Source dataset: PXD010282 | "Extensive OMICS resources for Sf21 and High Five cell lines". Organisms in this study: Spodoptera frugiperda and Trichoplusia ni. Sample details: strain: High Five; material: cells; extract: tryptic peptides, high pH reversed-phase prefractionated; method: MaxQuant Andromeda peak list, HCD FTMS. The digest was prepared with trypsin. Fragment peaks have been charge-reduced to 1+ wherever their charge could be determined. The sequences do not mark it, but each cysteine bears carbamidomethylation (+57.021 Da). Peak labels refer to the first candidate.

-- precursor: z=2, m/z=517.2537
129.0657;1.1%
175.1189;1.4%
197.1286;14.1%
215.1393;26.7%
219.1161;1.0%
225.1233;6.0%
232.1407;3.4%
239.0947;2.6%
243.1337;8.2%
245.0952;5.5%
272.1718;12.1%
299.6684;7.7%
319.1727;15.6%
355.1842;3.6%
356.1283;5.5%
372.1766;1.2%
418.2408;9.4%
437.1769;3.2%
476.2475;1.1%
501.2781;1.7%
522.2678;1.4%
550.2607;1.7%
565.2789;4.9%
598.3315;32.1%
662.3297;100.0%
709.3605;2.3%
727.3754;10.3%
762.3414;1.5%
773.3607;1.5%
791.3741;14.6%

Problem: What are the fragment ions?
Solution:
175.12,y1
232.14,y2
319.17,y3
418.24,y4
565.28,y5
662.33,y6
791.37,y7
243.13,b2
372.18,b3
501.28,y5-CH4SO
598.33,y6-CH4SO
727.38,y7-CH4SO
773.36,y7-H2O
225.12,b2-H2O
215.14,a2
245.10,int PM[Oxidation]

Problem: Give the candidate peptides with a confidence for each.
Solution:
* EIEPM[Oxidation]VSGR 0.99

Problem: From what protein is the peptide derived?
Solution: N-alpha-acetyltransferase 16, NatA auxiliary subunit-like (LOC113500220, A0A7E5W959, Trichoplusia ni), residues 153 to 161.

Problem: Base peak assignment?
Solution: The peak at m/z 662.3297 belongs to y6, i.e. the last 6 residues (PMVSGR), charge 1+.

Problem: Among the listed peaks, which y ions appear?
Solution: y1, y2, y3, y4, y5, y6 and y7.

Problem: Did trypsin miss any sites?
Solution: The peptide contains none.